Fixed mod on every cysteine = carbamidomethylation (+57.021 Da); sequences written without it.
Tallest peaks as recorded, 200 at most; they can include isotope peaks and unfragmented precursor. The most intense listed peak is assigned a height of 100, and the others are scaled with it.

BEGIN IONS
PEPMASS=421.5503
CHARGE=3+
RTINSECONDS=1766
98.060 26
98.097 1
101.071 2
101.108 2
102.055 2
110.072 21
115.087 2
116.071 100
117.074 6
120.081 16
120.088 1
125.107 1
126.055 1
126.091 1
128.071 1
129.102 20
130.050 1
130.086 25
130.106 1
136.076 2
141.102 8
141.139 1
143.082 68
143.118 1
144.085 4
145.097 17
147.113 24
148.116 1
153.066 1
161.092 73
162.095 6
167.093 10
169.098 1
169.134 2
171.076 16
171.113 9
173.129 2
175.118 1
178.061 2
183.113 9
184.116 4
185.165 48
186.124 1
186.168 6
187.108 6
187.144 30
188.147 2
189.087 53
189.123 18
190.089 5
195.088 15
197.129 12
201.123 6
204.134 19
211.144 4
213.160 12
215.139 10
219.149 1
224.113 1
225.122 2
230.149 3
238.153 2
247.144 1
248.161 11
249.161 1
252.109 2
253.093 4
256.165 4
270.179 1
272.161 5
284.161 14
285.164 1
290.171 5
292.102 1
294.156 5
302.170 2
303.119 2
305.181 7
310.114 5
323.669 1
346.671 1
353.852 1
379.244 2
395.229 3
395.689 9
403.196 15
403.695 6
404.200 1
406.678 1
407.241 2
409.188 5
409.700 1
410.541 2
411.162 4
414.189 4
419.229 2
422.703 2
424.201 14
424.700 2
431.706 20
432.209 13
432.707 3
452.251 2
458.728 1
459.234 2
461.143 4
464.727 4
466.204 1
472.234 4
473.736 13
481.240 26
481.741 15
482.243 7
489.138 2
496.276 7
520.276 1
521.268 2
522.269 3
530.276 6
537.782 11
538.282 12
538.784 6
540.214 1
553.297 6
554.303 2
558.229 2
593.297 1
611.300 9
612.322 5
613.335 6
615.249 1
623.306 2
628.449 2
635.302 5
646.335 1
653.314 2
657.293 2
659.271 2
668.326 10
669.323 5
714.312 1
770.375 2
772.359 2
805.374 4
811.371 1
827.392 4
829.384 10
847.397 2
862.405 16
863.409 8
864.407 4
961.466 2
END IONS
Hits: not identified
Measured neutral mass: 1261.629 Da

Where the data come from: The sample material stems from Homo sapiens. The sample: strain: M9-ENL1; material: cell lysate; extract: neutravidin pull-down with biotinylated micheliolide probe. Digestion was done with trypsin. How were the spectra acquired? On Q Exactive Plus, using HCD.